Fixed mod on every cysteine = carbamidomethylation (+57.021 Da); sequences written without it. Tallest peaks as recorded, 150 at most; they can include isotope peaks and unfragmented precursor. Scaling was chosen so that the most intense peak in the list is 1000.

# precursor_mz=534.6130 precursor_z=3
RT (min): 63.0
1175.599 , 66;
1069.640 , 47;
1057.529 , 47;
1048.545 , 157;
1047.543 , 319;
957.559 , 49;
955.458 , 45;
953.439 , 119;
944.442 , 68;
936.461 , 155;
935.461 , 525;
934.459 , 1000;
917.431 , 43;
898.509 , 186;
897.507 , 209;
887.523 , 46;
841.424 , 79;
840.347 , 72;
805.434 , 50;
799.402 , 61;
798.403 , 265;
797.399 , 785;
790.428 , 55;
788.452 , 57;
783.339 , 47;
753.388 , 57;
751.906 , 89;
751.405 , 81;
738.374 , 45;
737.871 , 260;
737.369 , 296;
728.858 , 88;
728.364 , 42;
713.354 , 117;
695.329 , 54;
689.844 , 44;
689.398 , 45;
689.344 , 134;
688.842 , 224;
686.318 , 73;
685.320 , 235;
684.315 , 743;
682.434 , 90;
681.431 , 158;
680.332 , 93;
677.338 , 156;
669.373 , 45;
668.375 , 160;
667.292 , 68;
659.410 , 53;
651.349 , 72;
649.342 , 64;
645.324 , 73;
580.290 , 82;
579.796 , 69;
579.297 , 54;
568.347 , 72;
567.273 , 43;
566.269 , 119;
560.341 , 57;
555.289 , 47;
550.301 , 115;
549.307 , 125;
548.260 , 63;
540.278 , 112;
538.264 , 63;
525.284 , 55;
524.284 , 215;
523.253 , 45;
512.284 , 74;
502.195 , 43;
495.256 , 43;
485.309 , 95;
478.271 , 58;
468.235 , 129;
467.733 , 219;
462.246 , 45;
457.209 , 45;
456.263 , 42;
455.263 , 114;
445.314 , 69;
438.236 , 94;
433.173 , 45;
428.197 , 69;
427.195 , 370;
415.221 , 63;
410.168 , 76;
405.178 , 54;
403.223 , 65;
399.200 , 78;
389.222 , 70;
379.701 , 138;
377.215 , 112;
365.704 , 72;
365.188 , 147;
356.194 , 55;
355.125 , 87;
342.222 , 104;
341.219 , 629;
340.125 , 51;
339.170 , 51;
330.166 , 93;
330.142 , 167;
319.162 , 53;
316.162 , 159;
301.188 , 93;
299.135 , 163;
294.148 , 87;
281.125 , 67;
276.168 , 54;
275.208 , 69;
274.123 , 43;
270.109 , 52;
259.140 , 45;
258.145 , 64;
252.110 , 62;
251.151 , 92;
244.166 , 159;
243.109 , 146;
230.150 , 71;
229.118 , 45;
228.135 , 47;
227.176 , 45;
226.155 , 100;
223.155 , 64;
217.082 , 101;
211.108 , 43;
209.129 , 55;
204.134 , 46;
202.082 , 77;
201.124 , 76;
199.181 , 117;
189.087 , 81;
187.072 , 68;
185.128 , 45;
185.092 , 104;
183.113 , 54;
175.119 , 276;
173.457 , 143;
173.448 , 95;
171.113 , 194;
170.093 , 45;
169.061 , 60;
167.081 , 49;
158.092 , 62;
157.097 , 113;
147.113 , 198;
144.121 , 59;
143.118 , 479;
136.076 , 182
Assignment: KPSNQIHLCFTTR
ID confidence: 99%
Molecular formula: C69H112N22O20S
Calculated mass: 1600.8144 Da
Mass error: +1.7 ppm
Matched intensity: 54%
Bonds covered: 12 of 12
Protein: Peptidase M16 inactive domain protein (HMPREF0397_0164, D5RAC9)
Residues: 233-245
Labelled peaks: 175.119 y1; 276.168 y2; 377.215 y3; 524.284 y4; 684.315 y5; 797.399 y6; 399.200 y6²⁺; 934.459 y7; 467.733 y7²⁺; 1047.543 y8; 1175.599 y9; 645.324 y10²⁺; 688.842 y11²⁺; 737.369 y12²⁺; 226.155 b2; 157.097 b3²⁺; 555.289 b5; 668.375 b6; 805.434 b7; 403.223 b7²⁺; 158.092 y1-NH3; 259.140 y2-NH3; 667.292 y5-NH3; 917.431 y7-NH3; 579.297 y9-H2O²⁺; 579.796 y9-NH3²⁺; 680.332 y11-NH3²⁺; 728.364 y12-H2O²⁺; 728.858 y12-NH3²⁺; 209.129 b2-NH3; 538.264 b5-NH3; 651.349 b6-NH3; 167.081 PS-H2O internal; 185.092 PS internal; 202.082 SN internal; 223.155 IH-CO internal; 243.109 NQ internal; 251.151 IH internal; 274.123 LC internal; 281.125 PSN-H2O internal; 299.135 PSN internal; 330.142 SNQ internal; 356.194 NQI internal; 427.195 PSNQ internal; 540.278 PSNQI internal; 677.338 PSNQIH internal; 428.197 PSNQ internal iso1; 468.235 y7²⁺ iso1; 525.284 y4 iso1; 669.373 b6 iso1; 685.320 y5 iso1; 686.318 y5 iso2; 689.344 y11²⁺ iso1; 689.844 y11²⁺ iso2; 737.871 y12²⁺ iso1; 738.374 y12²⁺ iso2; 798.403 y6 iso1; 799.402 y6 iso2; 935.461 y7 iso1; 936.461 y7 iso2; 1048.545 y8 iso1
Apparently also in the isolation window: AVSELINPPK [z=2] - 147.113 y1; 171.113 b2; 244.166 y2; 258.145 b3; 341.219 y3; 455.263 y4; 568.347 y5; 681.431 y6; 897.507 y8

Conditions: Organism: Fusobacterium nucleatum subsp. nucleatum ATCC 23726. Conditions of this sample: strain: ATCC 23726; material: cells; genome: NZ_CP028109.1. Proteins were cut into peptides with trypsin. Instrument: Orbitrap Fusion; fragmentation: HCD.